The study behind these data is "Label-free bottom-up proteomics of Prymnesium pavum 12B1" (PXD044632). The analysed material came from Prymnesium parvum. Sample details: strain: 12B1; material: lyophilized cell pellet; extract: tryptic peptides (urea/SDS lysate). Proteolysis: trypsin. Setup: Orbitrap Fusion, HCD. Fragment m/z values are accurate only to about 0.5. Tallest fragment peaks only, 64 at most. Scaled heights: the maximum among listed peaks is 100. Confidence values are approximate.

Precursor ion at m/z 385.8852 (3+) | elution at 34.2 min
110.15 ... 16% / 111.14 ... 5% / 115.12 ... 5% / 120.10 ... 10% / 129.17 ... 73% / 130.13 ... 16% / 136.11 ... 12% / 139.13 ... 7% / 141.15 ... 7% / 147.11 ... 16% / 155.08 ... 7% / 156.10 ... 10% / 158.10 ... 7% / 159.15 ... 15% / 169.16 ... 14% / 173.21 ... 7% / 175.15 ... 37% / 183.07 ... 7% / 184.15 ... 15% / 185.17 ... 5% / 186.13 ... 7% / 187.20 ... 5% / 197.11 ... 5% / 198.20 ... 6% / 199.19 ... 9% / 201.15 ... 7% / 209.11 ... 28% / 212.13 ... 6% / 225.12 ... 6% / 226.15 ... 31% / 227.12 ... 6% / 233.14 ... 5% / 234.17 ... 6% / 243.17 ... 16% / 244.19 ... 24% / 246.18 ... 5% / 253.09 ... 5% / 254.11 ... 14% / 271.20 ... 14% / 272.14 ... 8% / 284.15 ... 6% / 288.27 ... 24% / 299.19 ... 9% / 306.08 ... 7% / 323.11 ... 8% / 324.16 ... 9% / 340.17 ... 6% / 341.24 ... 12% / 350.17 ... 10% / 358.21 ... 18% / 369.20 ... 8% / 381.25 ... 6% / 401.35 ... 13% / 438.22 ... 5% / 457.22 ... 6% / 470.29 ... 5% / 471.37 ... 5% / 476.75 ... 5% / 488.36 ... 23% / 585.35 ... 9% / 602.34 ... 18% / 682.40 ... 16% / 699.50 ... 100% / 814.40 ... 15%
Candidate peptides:
#1 VNKDPNSLLR | 0.99
Modifications: none
Theoretical neutral mass: 1154.6408 Da
Precursor error: -6.0 ppm
Taxon: Prymnesium parvum
Observed mass: 1154.634 Da
Order not shown by the fragments: V1-K3
What each peak is:
| m/z | ion |
|---|---|
| 158.10 | y1-NH3 |
| 175.15 | y1 |
| 186.13 | a2 |
| 197.11 | b2-NH3 |
| 201.15 | y3²⁺ |
| 271.20 | y2-NH3 |
| 288.27 | y2 |
| 324.16 | b3-H2O |
| 341.24 | y6-H2O²⁺ |
| 350.17 | y6²⁺ |
| 369.20 | b7-H2O²⁺ |
| 401.35 | y3 |
| 457.22 | b4 |
| 471.37 | y4-NH3 |
| 488.36 | y4 |
| 585.35 | y5-NH3 |
| 602.34 | y5 |
| 682.40 | y6-NH3 |
| 699.50 | y6 |
| 814.40 | y7 |